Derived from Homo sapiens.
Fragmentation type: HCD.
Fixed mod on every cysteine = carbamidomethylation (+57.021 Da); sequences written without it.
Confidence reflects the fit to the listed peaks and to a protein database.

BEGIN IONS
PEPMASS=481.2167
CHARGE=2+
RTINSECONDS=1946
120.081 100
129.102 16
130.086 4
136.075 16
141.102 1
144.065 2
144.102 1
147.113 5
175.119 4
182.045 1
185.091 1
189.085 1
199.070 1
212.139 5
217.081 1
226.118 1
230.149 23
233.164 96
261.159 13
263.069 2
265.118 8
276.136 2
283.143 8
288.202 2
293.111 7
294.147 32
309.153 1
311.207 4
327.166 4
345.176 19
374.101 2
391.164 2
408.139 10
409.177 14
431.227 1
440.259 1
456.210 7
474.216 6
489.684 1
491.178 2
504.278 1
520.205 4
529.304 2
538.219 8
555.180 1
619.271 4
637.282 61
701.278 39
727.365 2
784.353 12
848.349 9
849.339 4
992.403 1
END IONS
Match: LFYEDM[+15.9949]K
Conf.: 0.90
Lower-ranked matches: n/a
Mods: oxidation on M6 | Backbone bonds with an ion: 6 of 6 | Measured neutral mass: 960.419 Da
Explained peaks:
| m/z | ion |
|---|---|
| 120.081 | Imm-F |
| 233.164 | a(2) |
| 637.282 | y(5)-64 |
| 701.278 | y(5) |
| 294.147 | y(2) |
| 230.149 | y(2)-64 |
| 345.176 | y(3)-64 |
| 136.075 | Imm-Y |
| 129.102 | y(1)-18 |
| 409.177 | y(3) |
| 261.159 | b(2) |
| 784.353 | y(6)-64 |
| 408.139 | internal YED |
| 848.349 | y(6) |
| 265.118 | internal YE-28 |
| 538.219 | y(4) |
| 293.111 | internal YE |
| 474.216 | y(4)-64 |
| 147.113 | y(1) |
| 520.205 | y(4)-18 |
| 130.086 | y(1)-17 |
| 276.136 | y(2)-18 |
| 263.069 | internal DM[+15.9949] |
| 391.164 | y(3)-18 |